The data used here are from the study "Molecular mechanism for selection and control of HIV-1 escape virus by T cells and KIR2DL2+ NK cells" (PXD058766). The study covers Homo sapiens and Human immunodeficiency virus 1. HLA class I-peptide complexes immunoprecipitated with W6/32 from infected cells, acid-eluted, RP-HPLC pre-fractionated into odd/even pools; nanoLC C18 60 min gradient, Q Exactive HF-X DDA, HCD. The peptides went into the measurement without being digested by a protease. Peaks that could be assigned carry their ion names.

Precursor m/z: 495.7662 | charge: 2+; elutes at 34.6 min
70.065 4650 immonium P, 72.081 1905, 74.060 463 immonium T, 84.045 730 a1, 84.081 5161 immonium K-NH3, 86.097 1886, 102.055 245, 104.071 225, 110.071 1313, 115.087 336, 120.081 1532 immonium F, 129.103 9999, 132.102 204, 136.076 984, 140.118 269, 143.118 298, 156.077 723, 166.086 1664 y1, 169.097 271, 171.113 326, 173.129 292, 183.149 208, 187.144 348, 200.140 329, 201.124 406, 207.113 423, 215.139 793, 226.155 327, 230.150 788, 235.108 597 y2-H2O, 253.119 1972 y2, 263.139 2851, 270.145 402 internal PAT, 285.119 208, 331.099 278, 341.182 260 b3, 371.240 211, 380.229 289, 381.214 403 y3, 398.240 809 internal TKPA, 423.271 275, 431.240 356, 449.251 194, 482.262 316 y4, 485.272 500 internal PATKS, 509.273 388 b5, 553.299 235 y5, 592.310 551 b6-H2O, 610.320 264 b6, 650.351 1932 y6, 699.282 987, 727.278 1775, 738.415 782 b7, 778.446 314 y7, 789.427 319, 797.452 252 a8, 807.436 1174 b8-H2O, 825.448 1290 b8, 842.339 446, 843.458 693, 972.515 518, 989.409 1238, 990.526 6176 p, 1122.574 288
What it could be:
1) [Gln->pyro-Glu]-QTKPATKSF (99%)
Modified residues: cyclisation to pyroglutamate on the N-terminus
Theoretical neutral mass: 989.5182 Da
Error: -0.4 ppm
Intensity explained: 49%
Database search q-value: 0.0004
From protein: Axin-1 (AXIN1, O15169)
Residues: 159-167
Species: Homo sapiens
Precursor neutral mass: 989.518 Da
Order not fixed by the main ion series: Q1-T2